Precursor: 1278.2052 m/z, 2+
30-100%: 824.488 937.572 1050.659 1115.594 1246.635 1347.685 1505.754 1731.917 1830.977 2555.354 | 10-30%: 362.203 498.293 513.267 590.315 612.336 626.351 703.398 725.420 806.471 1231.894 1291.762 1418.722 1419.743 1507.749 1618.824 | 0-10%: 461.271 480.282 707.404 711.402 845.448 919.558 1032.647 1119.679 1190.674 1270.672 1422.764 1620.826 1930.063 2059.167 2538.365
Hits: {"LPTSVQVVLLSATMPTDVLEVTNK": "99%"}
PTMs: none
Elemental formula: C113H195N27O37S
Precursor mass error: +1.2 ppm
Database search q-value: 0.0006
From protein: RNA helicase (NEMVEDRAFT_v1g236625, A7RTJ5)
Protein positions: 209-232
Protein's organism: Nematostella vectensis
Neutral mass: 2554.396 Da
Annotation:
y(14) 1505.754
y(10) 1115.594
y(12) 1347.685
y(16) 1731.917
b(9) 937.572
y(17) 1830.977
b(8) 824.488
y(11) 1246.635
b(10) 1050.659
b(7) 725.420
y(15) 1618.824
y(13) 1418.722
y(3) 362.203
y(5) 590.315
b(13)-H2O 1291.762
internal PTSVQ 513.267
internal PTSVQV 612.336
b(6) 626.351
y(6) 703.398
b(5) 498.293
b(8)-H2O 806.471
y(4) 461.271
b(9)-H2O 919.558
b(5)-H2O 480.282
y(18) 1930.063
b(7)-H2O 707.404
b(11)-H2O 1119.679
b(10)-H2O 1032.647

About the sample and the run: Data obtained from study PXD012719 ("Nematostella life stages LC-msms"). Derived from Nematostella vectensis. For digestion, trypsin was used. MS instrument: Q Exactive. Fragment m/z values are singly charged equivalents where a charge could be assigned, and as recorded otherwise.